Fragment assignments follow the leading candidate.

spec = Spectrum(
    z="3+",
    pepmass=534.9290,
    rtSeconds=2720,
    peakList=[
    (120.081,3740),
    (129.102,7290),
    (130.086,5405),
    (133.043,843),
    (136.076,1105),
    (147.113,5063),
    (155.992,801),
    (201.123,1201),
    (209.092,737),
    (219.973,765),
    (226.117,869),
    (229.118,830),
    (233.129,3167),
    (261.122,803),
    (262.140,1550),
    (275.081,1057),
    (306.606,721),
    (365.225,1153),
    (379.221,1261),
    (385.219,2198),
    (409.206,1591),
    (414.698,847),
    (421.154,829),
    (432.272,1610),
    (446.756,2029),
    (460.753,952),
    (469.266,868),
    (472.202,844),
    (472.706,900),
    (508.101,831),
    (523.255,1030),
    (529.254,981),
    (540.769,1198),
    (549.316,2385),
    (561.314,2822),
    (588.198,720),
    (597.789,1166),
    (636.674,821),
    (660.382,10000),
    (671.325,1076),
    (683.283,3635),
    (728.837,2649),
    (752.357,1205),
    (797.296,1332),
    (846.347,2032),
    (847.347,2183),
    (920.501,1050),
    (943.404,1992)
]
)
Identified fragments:
| m/z | ion |
|---|---|
| 147.113 | y1+ +K |
| 262.140 | y2+ +D |
| 409.206 | y3+ +F |
| 523.255 | y4+ +N |
| 683.283 | y5+ +C(+57.02) |
| 846.347 | y6+ +Y |
| 943.404 | y7+ +P |
| 472.202 | y7++ |
| 752.357 | y11++ |
| 229.118 | b2+ +VE |
| 385.219 | b3+ +R |
| 660.382 | b5+ +FK |
| 379.221 | b6++ +P |
| 920.501 | b7+ +Y |
| 460.753 | b7++ |
| 540.769 | b8++ +C(+57.02) |
| 597.789 | b9++ +N |
| 671.325 | b10++ +F |
| 728.837 | b11++ +D |
| 129.102 | y1-H2O+ |
| 130.086 | y1-NH3+ |
| 201.123 | a2+ |
| 529.254 | prec-NH3+++ |
| 233.129 | internal PY-CO |
| 261.122 | internal PY |
| 275.081 | internal C(+57.02)N |
| 421.154 | internal PYC(+57.02) |
| 432.272 | internal RFK |
| 561.314 | internal ERFK |
| 797.296 | internal PYC(+57.02)NFD |
| 120.081 | immonium F |
| 133.043 | immonium C(cam) |
| 136.076 | immonium Y |
| 472.706 | y7++ isotope |
| 847.347 | y6+ isotope |
First choice: VERFKPYC(+57.02)NFDK
Chance of being right: 99%
Elemental formula: C73H107N19O20S; Calculated mass: 1601.7660 Da; Error: -0.5 ppm; Cleavages seen: 10 of 11; Measured neutral mass: 1601.765 Da; Specificity: one end was not made by the enzyme

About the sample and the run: Digestion enzyme: trypsin. The instrument was Orbitrap Exploris 480, and the fragmentation method was HCD.